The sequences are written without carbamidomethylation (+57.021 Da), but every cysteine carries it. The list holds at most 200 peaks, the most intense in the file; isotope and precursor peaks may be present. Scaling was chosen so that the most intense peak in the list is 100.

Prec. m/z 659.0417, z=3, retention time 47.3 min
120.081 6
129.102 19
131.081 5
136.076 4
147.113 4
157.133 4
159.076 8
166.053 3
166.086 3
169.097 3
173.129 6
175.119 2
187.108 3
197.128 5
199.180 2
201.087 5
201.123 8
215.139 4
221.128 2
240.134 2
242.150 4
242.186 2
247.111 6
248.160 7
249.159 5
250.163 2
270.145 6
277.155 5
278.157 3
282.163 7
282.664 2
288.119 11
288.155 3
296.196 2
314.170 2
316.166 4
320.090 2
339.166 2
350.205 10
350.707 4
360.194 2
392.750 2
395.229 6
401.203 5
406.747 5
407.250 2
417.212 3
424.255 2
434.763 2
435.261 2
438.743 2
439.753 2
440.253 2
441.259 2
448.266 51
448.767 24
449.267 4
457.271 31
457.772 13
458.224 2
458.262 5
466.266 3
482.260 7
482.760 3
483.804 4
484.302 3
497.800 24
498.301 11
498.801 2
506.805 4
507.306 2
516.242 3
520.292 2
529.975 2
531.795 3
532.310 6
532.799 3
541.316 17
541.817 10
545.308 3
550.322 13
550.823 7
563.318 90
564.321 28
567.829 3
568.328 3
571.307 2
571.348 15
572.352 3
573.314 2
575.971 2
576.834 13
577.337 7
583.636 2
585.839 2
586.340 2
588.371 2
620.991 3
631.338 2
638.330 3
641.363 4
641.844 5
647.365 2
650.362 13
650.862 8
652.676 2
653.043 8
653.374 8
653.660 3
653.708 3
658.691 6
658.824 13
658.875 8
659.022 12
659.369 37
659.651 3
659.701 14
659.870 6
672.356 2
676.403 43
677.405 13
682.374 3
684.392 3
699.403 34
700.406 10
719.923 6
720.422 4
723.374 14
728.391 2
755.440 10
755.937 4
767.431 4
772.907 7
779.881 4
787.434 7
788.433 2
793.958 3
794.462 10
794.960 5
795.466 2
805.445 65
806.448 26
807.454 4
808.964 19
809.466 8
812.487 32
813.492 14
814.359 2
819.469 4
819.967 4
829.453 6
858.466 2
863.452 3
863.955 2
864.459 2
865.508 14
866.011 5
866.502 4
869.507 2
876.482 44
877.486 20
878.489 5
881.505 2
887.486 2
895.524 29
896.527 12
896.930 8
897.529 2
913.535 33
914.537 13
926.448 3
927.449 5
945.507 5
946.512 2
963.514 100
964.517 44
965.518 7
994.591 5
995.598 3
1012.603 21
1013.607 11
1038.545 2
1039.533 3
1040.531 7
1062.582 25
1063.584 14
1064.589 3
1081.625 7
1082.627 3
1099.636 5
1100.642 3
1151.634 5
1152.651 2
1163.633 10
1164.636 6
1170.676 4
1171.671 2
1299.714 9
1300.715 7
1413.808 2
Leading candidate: KLSEIQITVSAELPAFTK
How sure: 99%
Not ruled out: none found
PTMs: none | Molecular formula: C90H151N21O28 | Intensity explained: 76% | Bond coverage: 15 of 17
Labelled peaks: 120.08 (imm F), 129.10 (y1-H2O), 131.08 (internal SA-CO), 147.11 (y1), 159.08 (internal SA), 169.10 (internal PA), 173.13 (internal LS-CO), 187.11 (internal VS), 197.13 (internal IT-H2O), 201.09 (internal AE), 201.12 (internal LS), 215.14 (internal IT), 242.15 (internal IQ), 242.19 (b2), 248.16 (y2), 270.15 (internal TVS-H2O), 282.16 (y5++), 282.66 (y5++ M+1), 288.12 (internal SAE), 288.16 (internal TVS), 314.17 (internal AEL), 316.17 (internal PAF), 350.21 (b6++), 350.71 (b6++ M+1), 395.23 (y3), 401.20 (internal SAEL), 406.75 (b7++), 407.25 (b7++ M+1), 417.21 (internal PAFT), 438.74 (y8++), 448.27 (b8-H2O++), 448.77 (b8-H2O++ M+1), 449.27 (b8-H2O++ M+2), 457.27 (b8++), 457.77 (b8++ M+1), 458.22 (internal SEIQ), 458.26 (b4), 466.27 (y4), 482.26 (y9++), 482.76 (y9++ M+1), 497.80 (b9-H2O++), 498.30 (b9-H2O++ M+1), 498.80 (b9-H2O++ M+2), 506.81 (b9++), 507.31 (b9++ M+1), 531.80 (y10++), 541.32 (b10-H2O++), 541.82 (b10-H2O++ M+1), 545.31 (y5-H2O), 550.32 (b10++), 550.82 (b10++ M+1), 563.32 (y5), 564.32 (y5 M+1), 571.35 (b5), 572.35 (b5 M+1), 573.31 (y11-H2O++), 576.83 (b11-H2O++), 577.34 (b11-H2O++ M+1), 585.84 (b11++), 586.34 (b11++ M+1), 641.84 (b12-NH3++), 650.36 (b12++), 650.86 (b12++ M+1), 653.04 (precursor-H2O+++), 653.37 (precursor-H2O+++ M+1), 653.71 (precursor-H2O+++ M+2), 676.40 (y6), 677.41 (y6 M+1), 682.37 (b6-NH3), 699.40 (b6), 700.41 (b6 M+1), 787.43 (y7-H2O), 788.43 (y7-H2O M+1), 805.45 (y7), 806.45 (y7 M+1), 807.45 (y7 M+2), 812.49 (b7), 813.49 (b7 M+1), 858.47 (y8-H2O), 876.48 (y8), 877.49 (y8 M+1), 878.49 (y8 M+2), 895.52 (b8-H2O), 896.53 (b8-H2O M+1), 897.53 (b8-H2O M+2), 913.54 (b8), 914.54 (b8 M+1), 945.51 (y9-H2O), 946.51 (y9-H2O M+1), 963.51 (y9), 964.52 (y9 M+1), 965.52 (y9 M+2), 994.59 (b9-H2O), 995.60 (b9-H2O M+1), 1012.60 (b9), 1013.61 (b9 M+1), 1062.58 (y10), 1063.58 (y10 M+1), 1064.59 (y10 M+2), 1081.63 (b10-H2O), 1082.63 (b10-H2O M+1), 1099.64 (b10), 1100.64 (b10 M+1), 1163.63 (y11), 1164.64 (y11 M+1), 1170.68 (b11), 1171.67 (b11 M+1), 1299.71 (b12), 1300.72 (b12 M+1)

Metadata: The sample: run type: standard. The spectra were recorded with HCD fragmentation. These are synthetic peptides, not a digest.